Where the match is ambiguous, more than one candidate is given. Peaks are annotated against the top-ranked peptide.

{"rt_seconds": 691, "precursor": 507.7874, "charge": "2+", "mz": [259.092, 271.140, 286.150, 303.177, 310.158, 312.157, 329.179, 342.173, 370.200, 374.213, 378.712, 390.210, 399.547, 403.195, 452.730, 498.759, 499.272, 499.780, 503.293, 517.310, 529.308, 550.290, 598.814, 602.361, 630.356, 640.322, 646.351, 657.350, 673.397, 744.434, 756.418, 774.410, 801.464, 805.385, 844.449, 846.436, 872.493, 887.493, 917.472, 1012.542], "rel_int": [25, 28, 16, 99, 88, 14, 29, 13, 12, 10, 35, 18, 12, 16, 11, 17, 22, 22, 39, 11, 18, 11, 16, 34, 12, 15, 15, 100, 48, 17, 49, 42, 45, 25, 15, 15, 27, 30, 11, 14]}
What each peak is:
271.140,b4
286.150,y2-17
303.177,y2
329.179,internal ISQ
342.173,b5
390.210,y3
499.272,parent-17^2
503.293,y4
602.361,y5
673.397,y6
744.434,y7
801.464,y8
872.493,y9
Ranked matches:
1) AAAGAAVISQR - 0.99
Molecular formula: C42H75N15O14
Monoisotopic mass: 1013.5618 Da
Error: -1.5 ppm
Share of listed intensity explained: 40%
Organism: Myxococcus xanthus
Measured neutral mass: 1013.560 Da
Looks chimeric with: KLQELGATR (2+, m/z 508.30): y5 517.310, y6 646.351, y7 774.410, y8 887.493

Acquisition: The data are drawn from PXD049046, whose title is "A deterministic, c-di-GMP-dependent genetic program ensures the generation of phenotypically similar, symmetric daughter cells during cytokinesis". This sample is of Myxococcus xanthus origin. Sample conditions: material: cells; treatment: biotin 100 µM and cephalexin 35 µg/ml; time: 4 h; medium: 1% CTT liquid medium; extract: streptavidin enrichment of biotinylated proteins, on-bead tryptic digest. Digestion enzyme: trypsin. Spectra were acquired by HCD fragmentation; the instrument was Orbitrap Exploris 480.